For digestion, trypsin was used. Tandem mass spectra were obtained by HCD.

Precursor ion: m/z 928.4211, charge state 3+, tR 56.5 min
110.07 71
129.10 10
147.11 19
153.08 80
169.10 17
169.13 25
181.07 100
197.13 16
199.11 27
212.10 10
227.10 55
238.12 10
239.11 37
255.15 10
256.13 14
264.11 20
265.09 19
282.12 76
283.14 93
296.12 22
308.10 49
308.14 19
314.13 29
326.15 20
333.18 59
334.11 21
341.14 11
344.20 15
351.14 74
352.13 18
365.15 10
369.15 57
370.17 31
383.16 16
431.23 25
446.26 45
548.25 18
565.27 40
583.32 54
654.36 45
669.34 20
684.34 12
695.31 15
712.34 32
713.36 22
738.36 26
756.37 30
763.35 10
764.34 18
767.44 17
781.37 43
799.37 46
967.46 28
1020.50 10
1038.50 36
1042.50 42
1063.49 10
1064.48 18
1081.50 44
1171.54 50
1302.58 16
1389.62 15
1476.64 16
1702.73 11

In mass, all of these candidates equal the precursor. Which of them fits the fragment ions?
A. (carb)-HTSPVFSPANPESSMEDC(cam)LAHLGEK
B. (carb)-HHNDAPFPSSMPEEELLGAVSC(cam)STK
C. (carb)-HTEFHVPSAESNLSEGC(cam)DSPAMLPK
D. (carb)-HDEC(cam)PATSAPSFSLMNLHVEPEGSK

Pick A, (carb)-HTSPVFSPANPESSMEDC(cam)LAHLGEK.

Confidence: almost certain, 99%
Fragment matches: 110.07 = imm H; 129.10 = y1-18; 147.11 = y1; 153.08 = a1; 169.10 = internal-PA; 169.13 = internal-PV-28; 181.07 = b1; 197.13 = internal-PV; 199.11 = internal-PE-28; 212.10 = internal-NP; 227.10 = internal-PE; 238.12 = internal-SPA-18; 256.13 = internal-SPA; 264.11 = b2-18; 282.12 = b2; 283.14 = b5(2+); 296.12 = internal-PES-18; 314.13 = internal-PES; 333.18 = y3; 341.14 = internal-NPE; 344.20 = internal-PVF; 351.14 = b3-18; 369.15 = b3; 370.17 = internal-SPAN; 431.23 = internal-SPVF; 446.26 = y4; 565.27 = b5; 583.32 = y5; 654.36 = y6; 684.34 = a6; 695.31 = y12(2+); 712.34 = b6; 767.44 = y7; 781.37 = b7-18; 799.37 = b7; 967.46 = b9; 1042.50 = y9; 1063.49 = b10-18; 1064.48 = b10-17; 1081.50 = b10; 1171.54 = y10; 1302.58 = y11; 1389.62 = y12; 1476.64 = y13; 1702.73 = y15